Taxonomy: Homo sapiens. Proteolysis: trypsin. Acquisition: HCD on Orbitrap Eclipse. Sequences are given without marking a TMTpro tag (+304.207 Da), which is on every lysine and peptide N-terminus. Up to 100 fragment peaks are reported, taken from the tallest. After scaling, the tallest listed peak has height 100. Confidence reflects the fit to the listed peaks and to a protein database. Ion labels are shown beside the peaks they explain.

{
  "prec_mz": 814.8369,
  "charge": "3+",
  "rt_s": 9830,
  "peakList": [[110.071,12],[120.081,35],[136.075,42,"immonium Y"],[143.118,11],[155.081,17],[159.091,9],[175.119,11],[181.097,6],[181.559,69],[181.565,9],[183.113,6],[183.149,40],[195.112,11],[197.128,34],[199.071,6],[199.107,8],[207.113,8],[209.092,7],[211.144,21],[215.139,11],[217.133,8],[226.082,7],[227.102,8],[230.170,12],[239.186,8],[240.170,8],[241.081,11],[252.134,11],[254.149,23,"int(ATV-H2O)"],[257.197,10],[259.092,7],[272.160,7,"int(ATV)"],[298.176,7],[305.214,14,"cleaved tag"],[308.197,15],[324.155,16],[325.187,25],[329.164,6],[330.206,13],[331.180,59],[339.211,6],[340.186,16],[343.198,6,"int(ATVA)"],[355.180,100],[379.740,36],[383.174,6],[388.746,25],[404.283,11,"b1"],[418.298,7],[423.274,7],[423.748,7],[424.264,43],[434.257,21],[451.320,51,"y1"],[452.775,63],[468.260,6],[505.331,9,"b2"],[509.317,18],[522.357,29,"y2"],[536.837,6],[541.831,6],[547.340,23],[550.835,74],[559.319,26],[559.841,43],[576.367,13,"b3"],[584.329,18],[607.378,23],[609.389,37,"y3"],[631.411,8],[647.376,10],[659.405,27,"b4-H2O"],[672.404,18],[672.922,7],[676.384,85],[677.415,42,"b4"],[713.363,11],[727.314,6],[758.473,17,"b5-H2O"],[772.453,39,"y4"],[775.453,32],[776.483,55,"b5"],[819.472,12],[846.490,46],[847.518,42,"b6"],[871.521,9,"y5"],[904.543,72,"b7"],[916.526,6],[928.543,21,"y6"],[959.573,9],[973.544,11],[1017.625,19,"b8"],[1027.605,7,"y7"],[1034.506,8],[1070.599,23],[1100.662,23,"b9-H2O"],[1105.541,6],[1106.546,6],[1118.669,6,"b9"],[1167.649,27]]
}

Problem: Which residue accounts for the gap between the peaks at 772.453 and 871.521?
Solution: The distance between the peaks is 99.068, which fits the residue mass of valine (V), 99.068.

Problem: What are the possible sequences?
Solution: {"VTATVAGLTLLAVGVYSAK": "99%"}

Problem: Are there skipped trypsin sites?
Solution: No missed cleavages.